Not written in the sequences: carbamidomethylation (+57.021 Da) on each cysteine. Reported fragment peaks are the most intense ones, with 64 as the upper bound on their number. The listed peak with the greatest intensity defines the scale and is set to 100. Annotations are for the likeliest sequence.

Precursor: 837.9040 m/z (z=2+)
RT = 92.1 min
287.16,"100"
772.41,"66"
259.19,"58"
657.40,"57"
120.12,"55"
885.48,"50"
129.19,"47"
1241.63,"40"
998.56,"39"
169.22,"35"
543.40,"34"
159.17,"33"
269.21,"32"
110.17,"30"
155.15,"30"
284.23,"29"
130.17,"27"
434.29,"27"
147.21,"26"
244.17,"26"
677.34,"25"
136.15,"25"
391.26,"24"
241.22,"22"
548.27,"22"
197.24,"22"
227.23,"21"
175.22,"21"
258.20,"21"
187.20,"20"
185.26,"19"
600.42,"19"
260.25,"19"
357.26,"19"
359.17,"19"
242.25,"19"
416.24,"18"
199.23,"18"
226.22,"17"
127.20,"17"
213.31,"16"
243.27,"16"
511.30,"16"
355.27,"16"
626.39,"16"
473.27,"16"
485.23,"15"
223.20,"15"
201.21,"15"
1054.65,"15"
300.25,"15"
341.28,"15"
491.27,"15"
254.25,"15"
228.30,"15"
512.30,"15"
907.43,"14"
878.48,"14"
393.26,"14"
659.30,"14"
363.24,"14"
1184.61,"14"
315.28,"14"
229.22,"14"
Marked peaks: 287.16 (b2); 772.41 (y7); 259.19 (a2); 657.40 (y6); 120.12 (F immonium); 885.48 (y8); 129.19 (y1-H2O); 1241.63 (y12); 998.56 (y9); 543.40 (y4); 159.17 (W immonium); 269.21 (b2-H2O); 434.29 (b3); 147.21 (y1); 677.34 (b6); 548.27 (b5); 600.42 (y5); 260.25 (y2); 416.24 (b3-H2O); 473.27 (b4-H2O); 491.27 (b4); 659.30 (b6-H2O); 1184.61 (y11)
ID: (fo)-EEFGGELIDGGPWLK (75%) or something else (25%)

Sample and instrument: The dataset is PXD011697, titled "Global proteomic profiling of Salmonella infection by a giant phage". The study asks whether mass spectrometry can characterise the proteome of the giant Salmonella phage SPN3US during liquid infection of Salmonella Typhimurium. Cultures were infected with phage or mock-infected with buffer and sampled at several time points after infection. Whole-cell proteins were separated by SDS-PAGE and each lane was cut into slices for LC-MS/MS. The sample: organism: Salmonella enterica serovar Typhimurium; material: cells; medium: M9CA medium with glucose. Peptides were generated by digestion with trypsin. Mass spectrometer used: Orbitrap Fusion Lumos. Fragments were measured at unit resolution, so match them within 0.5 m/z.